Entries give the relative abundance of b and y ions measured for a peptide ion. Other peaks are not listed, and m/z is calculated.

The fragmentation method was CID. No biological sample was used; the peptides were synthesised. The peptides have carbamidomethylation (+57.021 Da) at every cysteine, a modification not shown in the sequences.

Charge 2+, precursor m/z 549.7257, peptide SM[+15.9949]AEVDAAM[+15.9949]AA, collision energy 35
161.0921 | 5 "y2"
306.1118 | 3 "b3"
308.1275 | 18 "y3"
379.1646 | 15 "y4"
435.1544 | 8 "b4"
450.2017 | 18 "y5"
534.2228 | 100 "b5"
565.2286 | 64 "y6"
649.2498 | 15 "b6"
664.2971 | 13 "y7"
720.2869 | 26 "b7"
791.3240 | 23 "b8"
793.3397 | 3 "y8"
938.3594 | 36 "b9"
1009.3965 | 3 "b10"

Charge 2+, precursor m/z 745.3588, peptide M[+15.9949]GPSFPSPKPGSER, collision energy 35
302.1169 | 2 "b3"
389.1489 | 2 "b4"
473.2286 | 4 "b9^2+"
477.7538 | 3 "y9^2+"
536.2173 | 8 "b5"
545.2678 | 45 "y5"
551.2880 | 8 "y10^2+"
594.8040 | 2 "y11^2+"
633.2701 | 1 "b6"
643.3304 | 16 "y12^2+"
671.8411 | 5 "y13^2+"
673.3628 | 4 "y6"
720.3021 | 3 "b7"
770.4155 | 18 "y7"
817.3549 | 1 "b8"
857.4476 | 5 "y8"
945.4499 | 10 "b9"
954.5003 | 100 "y9"
1042.5027 | 2 "b10"
1101.5687 | 10 "y10"
1188.6007 | 1 "y11"
1285.6536 | 2 "y12"
1315.5988 | 6 "b13"

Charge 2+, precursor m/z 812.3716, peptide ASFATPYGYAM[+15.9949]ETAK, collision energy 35
306.1448 | 3 "b3"
319.1976 | 2 "y3"
377.1819 | 5 "b4"
415.1917 | 3 "y7^2+"
443.7024 | 3 "y8^2+"
448.2402 | 2 "y4"
478.2296 | 16 "b5"
525.2341 | 2 "y9^2+"
573.7604 | 6 "y10^2+"
575.2824 | 4 "b6"
595.2756 | 4 "y5"
624.2843 | 10 "y11^2+"
659.8029 | 2 "y12^2+"
666.3127 | 10 "y6"
733.3370 | 8 "y13^2+"
738.3457 | 5 "b7"
776.8530 | 3 "y14^2+"
795.3672 | 20 "b8"
829.3760 | 3 "y7"
886.3975 | 11 "y8"
958.4305 | 3 "b9"
1029.4677 | 1 "b10"
1049.4608 | 5 "y9"
1146.5135 | 100 "y10"
1176.5031 | 1 "b11"
1247.5613 | 13 "y11"
1305.5457 | 2 "b12"
1318.5984 | 2 "y12"
1406.5933 | 2 "b13"
1477.6304 | 3 "b14"

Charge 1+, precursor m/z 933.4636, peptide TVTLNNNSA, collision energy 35
405.1729 | 4 "y4"
415.2551 | 1 "b4"
519.2158 | 36 "y5"
529.2980 | 12 "b5"
632.2998 | 29 "y6"
643.3409 | 10 "b6"
733.3475 | 100 "y7"
757.3839 | 26 "b7"
832.4159 | 1 "y8"
844.4159 | 45 "b8"

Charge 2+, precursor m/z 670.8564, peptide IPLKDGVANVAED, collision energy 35
211.1441 | 3 "b2"
263.0874 | 6 "y2"
324.2282 | 7 "b3"
334.1245 | 10 "y3"
397.7422 | 3 "b8^2+"
433.1929 | 7 "y4"
452.3231 | 10 "b4"
454.7636 | 9 "b9^2+"
504.2979 | 19 "b10^2+"
509.2460 | 3 "y10^2+"
539.8164 | 19 "b11^2+"
547.2358 | 12 "y5"
565.7880 | 13 "y11^2+"
567.3501 | 21 "b5"
604.3377 | 71 "b12^2+"
614.3144 | 100 "y12^2+"
618.2729 | 22 "y6"
624.3715 | 7 "b6"
717.3414 | 4 "y7"
723.4399 | 21 "b7"
774.3629 | 10 "y8"
794.4771 | 25 "b8"
889.3898 | 12 "y9"
908.5200 | 24 "b9"
1007.5884 | 56 "b10"
1017.4847 | 9 "y10"
1078.6255 | 38 "b11"
1130.5688 | 7 "y11"
1227.6216 | 3 "y12"

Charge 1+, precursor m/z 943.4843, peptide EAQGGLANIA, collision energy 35
556.2725 | 4 "b6"
558.3246 | 1 "y6"
615.3461 | 4 "y7"
627.3097 | 8 "b7"
741.3526 | 12 "b8"
743.4046 | 7 "y8"
854.4366 | 100 "b9"

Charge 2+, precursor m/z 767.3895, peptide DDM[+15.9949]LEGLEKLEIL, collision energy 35
245.1860 | 5 "y2"
374.2286 | 1 "y3"
378.0966 | 1 "b3"
487.3126 | 2 "y4"
491.1806 | 2 "b4"
524.2368 | 2 "b9^2+"
578.8448 | 2 "y10^2+"
580.7788 | 4 "b10^2+"
615.4076 | 5 "y5"
620.2232 | 7 "b5"
645.3001 | 34 "b11^2+"
652.3625 | 6 "y11^2+"
677.2447 | 2 "b6"
701.8422 | 100 "b12^2+"
709.8760 | 15 "y12^2+"
744.4502 | 10 "y6"
790.3287 | 6 "b7"
857.5342 | 2 "y7"
914.5557 | 8 "y8"
919.3713 | 9 "b8"
1043.5983 | 3 "y9"
1047.4663 | 5 "b9"
1156.6824 | 1 "y10"
1160.5504 | 7 "b10"
1289.5930 | 29 "b11"
1402.6770 | 1 "b12"